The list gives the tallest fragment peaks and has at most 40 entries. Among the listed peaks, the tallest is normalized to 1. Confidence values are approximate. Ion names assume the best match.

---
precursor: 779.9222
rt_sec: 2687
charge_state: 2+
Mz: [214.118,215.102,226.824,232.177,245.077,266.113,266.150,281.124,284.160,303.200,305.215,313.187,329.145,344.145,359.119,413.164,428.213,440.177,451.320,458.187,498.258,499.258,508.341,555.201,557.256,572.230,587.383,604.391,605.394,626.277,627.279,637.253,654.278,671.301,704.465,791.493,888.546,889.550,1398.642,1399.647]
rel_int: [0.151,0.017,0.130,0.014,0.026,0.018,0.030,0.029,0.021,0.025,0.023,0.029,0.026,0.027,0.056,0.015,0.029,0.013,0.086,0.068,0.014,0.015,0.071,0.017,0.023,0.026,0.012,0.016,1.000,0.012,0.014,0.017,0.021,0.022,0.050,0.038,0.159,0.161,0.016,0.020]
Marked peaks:
451.32: y1
508.34: y2
605.39: y3
704.47: y4
791.49: y5
888.55: y6
214.12: b2
313.19: b3
428.21: b4
557.26: b5
671.30: b6
587.38: y3-H2O
654.28: b6-NH3
215.10: internal VD
245.08: internal DE
266.15: internal PSV-H2O
284.16: internal PSV
329.15: internal NVD
344.15: internal VDE
359.12: internal DEN
458.19: internal NVDE
305.22: whole tag
889.55: y6 M+1
Putative IDs: {"VNVDENPSVPGK[+304.2071]": "99%"}
Explained intensity: 84%
Cleavages seen: 10 of 11
Observed mass: 1557.830 Da

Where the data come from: The peptides come from proteins digested with trypsin. The mass spectrometer was Orbitrap Fusion Lumos.